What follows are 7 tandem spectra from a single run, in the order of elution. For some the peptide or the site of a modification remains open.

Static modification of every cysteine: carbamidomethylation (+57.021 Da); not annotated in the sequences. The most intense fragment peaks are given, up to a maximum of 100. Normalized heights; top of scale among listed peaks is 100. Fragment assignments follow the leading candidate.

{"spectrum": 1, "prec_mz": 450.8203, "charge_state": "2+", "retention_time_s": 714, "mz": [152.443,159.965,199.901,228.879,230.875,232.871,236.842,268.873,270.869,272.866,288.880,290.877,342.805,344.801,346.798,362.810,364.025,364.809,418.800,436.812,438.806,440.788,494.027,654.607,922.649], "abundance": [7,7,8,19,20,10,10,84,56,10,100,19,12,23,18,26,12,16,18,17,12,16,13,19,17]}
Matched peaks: -
Peptide: unknown

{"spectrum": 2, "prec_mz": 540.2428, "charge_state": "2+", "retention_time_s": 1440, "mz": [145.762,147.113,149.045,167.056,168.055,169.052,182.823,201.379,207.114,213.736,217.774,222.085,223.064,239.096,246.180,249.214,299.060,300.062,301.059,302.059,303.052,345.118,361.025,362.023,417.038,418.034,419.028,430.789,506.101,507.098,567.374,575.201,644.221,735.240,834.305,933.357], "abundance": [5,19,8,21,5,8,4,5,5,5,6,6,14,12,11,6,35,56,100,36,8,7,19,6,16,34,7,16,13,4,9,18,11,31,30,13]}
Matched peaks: -
Peptide: unknown

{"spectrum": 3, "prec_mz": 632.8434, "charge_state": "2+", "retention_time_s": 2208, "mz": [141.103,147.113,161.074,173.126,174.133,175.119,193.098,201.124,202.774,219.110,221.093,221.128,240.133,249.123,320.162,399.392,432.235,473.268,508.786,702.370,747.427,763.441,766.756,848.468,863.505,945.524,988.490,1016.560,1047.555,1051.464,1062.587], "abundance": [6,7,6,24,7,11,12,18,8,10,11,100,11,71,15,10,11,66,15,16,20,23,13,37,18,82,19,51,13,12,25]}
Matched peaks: -
Peptide: none found

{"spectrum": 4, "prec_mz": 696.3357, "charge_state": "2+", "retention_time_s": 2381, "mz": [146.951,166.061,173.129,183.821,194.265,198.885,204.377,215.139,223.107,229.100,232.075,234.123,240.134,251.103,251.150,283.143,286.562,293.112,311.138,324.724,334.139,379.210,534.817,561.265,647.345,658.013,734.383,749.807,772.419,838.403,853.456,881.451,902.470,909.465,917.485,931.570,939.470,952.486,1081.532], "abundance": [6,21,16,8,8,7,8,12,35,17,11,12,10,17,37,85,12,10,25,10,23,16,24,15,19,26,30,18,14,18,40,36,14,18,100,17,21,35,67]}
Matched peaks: -
Peptide: no reliable match

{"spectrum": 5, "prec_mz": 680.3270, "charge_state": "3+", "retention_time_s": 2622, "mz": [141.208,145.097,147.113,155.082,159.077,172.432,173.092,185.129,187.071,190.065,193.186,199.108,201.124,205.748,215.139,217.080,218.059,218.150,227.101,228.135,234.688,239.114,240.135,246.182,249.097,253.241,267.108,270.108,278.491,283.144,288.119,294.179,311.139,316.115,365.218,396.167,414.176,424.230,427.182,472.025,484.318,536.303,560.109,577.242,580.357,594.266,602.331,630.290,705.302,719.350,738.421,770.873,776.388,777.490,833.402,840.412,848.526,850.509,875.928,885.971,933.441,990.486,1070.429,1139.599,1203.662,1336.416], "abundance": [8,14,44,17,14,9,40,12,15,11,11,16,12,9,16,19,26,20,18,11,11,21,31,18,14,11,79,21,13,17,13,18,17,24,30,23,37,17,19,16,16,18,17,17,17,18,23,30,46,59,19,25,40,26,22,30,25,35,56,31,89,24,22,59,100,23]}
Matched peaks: -
Peptide: no confident match

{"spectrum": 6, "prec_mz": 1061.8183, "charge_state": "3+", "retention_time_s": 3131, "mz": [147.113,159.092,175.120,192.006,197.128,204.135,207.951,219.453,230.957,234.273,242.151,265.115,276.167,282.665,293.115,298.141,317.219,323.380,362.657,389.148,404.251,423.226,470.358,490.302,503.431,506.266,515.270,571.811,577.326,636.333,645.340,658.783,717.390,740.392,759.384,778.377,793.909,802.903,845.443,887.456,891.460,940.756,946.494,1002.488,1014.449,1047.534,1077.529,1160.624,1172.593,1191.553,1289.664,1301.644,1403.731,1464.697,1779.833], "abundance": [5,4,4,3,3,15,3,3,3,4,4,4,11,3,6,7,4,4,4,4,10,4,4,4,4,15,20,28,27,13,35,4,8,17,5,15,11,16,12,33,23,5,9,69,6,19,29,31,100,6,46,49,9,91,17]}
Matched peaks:
147.113: y1
159.092: Imm-W
204.135: y2
242.151: b2
317.219: y3
404.251: y4
778.377: y7
891.460: y8
1077.529: y9
Peptide: LQNMNDFDLGLNDLDCEVWLCDVSIGK (confidence 90%)
Looks chimeric with: RTLSSTAQTTIEIDSLYEGIDFYSTITR, charge 3, m/z 1061.20; its peaks: y1 175.120, y2 276.167, y4 490.302, b7 717.390, y6 740.392, b8 845.443, y7 887.456, b9 946.494, y8 1002.488, b11 1160.624, y10 1172.593, b12 1289.664, y11 1301.644, y12 1464.697

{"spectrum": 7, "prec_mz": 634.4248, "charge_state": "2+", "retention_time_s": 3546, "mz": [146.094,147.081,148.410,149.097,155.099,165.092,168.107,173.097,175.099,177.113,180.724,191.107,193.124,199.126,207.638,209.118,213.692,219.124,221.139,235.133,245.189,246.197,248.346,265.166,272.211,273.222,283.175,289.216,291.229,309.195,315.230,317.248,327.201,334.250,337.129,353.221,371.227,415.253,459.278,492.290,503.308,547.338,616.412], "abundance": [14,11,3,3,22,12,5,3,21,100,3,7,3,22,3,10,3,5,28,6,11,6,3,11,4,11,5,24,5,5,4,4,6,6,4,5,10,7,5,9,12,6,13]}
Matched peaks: -
Peptide: no confident match

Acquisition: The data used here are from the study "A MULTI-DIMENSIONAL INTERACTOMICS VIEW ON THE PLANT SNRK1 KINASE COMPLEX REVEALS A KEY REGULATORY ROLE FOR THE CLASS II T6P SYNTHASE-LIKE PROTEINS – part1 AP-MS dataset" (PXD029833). Source organism: Arabidopsis thaliana. Proteolytic enzyme: trypsin.